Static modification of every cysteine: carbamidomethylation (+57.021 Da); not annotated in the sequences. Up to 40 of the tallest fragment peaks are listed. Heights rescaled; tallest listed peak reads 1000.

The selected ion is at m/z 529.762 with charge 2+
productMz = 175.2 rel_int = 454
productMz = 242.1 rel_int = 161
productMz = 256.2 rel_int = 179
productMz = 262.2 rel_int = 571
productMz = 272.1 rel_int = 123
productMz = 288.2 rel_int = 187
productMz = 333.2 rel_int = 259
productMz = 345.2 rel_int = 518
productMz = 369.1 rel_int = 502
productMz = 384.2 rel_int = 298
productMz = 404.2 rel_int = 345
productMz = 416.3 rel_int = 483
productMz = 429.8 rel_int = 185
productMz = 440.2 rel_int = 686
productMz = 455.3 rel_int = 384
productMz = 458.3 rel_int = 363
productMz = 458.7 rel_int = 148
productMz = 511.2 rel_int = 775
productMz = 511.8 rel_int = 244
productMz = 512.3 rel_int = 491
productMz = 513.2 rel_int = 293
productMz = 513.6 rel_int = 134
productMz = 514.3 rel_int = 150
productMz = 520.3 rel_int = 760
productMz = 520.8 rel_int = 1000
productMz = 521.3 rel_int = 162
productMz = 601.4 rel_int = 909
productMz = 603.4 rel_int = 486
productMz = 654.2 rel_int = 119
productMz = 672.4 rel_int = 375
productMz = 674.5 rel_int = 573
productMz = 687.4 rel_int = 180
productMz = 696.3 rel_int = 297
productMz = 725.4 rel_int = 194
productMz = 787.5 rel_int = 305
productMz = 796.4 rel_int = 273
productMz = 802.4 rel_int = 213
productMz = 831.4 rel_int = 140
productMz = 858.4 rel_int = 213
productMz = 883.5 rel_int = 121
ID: EAADAANAGLR [0.99]
Formula: C42H71N15O17
Cleavages seen: 8 of 10
Protein: Reticulon-like protein (AB1Y20_009800, A0AB34K331)
Location: 93-103
Order taken from the database: E1-A2, A6-N7
Fragment ions:
175.2  y1
272.1  b3
288.2  y2
345.2  y3
369.1  b4-H2O
416.3  y4
429.8  y9^2
440.2  b5-H2O
458.3  b5
520.8  precursor-H2O^2
601.4  y6
672.4  y7
696.3  b8-H2O
787.5  y8
858.4  y9

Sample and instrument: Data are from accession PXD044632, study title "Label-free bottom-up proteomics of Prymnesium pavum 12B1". Sample origin: Prymnesium parvum. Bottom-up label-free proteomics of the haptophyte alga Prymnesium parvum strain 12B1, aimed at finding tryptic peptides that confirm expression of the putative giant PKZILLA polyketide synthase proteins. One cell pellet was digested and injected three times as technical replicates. Recorded for this sample: strain: 12B1; material: lyophilized cell pellet; extract: tryptic peptides (urea/SDS lysate). The proteins were cleaved with trypsin. MS instrument: Orbitrap Fusion | fragmentation: CID. Expect fragment mass errors of up to 0.5 m/z.